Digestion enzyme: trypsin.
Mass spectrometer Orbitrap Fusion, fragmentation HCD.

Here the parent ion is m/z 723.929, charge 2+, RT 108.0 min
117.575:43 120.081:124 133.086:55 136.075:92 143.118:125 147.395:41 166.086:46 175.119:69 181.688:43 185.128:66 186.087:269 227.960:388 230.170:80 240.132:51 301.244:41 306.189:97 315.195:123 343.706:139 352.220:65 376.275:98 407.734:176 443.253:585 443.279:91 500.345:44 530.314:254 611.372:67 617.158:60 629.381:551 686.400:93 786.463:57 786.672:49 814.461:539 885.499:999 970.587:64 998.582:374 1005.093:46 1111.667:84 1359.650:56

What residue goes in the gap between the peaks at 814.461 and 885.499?
A gap of 71.038 fits alanine (A), residue mass 71.037.

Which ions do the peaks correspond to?
120.081 is F immonium, 166.086 is y1, 185.128 is int AL, 186.087 is int GQ, 230.170 is tag ion, 301.244 is a1, 443.279 is b2, 530.314 is b3, 611.372 is b4-18, 629.381 is b4, 686.400 is b5, 786.463 is a6, 814.461 is b6, 885.499 is b7, 970.587 is a8, 998.582 is b8, 1111.667 is b9

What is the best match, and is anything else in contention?
[TMT6plex]-VNSVGQALLAVF (almost certain, 99%)